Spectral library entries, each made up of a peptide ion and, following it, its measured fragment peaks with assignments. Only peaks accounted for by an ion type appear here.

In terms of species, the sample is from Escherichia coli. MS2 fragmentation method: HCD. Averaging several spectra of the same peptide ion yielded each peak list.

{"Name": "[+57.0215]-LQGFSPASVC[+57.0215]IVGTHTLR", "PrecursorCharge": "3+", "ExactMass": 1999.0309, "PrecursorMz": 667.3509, "peaks": {"143.119": [100.0, "a1"], "158.094": [13.3, "y1-NH3"], "169.098": [6.4, "internal PA"], "175.121": [15.8, "y1"], "238.121": [8.9, "internal SPA-H2O"], "256.131": [12.8, "internal SPA"], "271.179": [7.5, "a2"], "299.174": [21.3, "b2"], "356.195": [14.9, "b3"], "526.316": [8.0, "y4"], "572.287": [5.8, "b5-H2O"], "590.293": [7.5, "b5"], "627.359": [5.8, "y5"], "684.383": [41.7, "y6"], "705.886": [10.5, "y13^2+"], "783.454": [35.5, "y7"], "827.408": [6.2, "b8-H2O"], "896.542": [21.1, "y8"], "897.532": [5.5, "y8 isotope"], "1056.570": [38.6, "y9"], "1155.642": [10.3, "y10"], "1242.675": [10.3, "y11"], "1410.780": [7.9, "y13"], "1411.766": [5.6, "y13 isotope"]}}
Chance of being right: 99%